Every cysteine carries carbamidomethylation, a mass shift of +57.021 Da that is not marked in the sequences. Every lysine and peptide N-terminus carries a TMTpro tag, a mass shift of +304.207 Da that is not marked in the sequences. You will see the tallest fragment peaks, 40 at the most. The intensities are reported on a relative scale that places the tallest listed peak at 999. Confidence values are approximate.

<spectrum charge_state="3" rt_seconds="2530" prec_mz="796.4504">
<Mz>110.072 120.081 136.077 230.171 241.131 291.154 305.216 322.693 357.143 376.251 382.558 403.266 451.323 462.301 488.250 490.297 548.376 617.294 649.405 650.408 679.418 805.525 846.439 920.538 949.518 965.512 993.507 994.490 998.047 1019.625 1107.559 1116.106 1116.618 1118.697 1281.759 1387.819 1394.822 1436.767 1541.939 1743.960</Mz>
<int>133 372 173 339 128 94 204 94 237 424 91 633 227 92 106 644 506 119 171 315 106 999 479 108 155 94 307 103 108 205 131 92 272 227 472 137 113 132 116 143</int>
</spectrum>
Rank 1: ANPGSDFIYVVDTRPK
Confidence in the match: 99%
Molecular formula: C96[13C]14H173N23[15N]4O31; Mass error: +6.4 ppm; Backbone bonds with an ion: 12 of 15; Protein's organism: Mus musculus; Residues the ladder does not order: P3-G4, S5-D6, T13-R14
Interpreted peaks: 451.323 y1; 548.376 y2; 805.525 y4; 403.266 y4++; 920.538 y5; 1019.625 y6; 1118.697 y7; 1281.759 y8; 1394.822 y9; 1743.960 y12; 949.518 y14++; 376.251 b1; 490.297 b2; 846.439 b6; 993.507 b7; 998.047 y15-NH3++; 462.301 a2; 965.512 a7; 357.143 internal-PGSD; 617.294 internal-PGSDFI; 120.081 immonium F; 136.077 immonium Y; 305.216 whole tag

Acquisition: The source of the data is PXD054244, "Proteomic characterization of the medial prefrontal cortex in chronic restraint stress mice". The material is from Mus musculus. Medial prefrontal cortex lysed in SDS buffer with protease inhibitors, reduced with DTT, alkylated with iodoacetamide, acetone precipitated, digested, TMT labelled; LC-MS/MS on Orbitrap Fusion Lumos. Sample details: material: medial prefrontal cortex. The digest was prepared with trypsin. Instrument of acquisition: Orbitrap Fusion Lumos.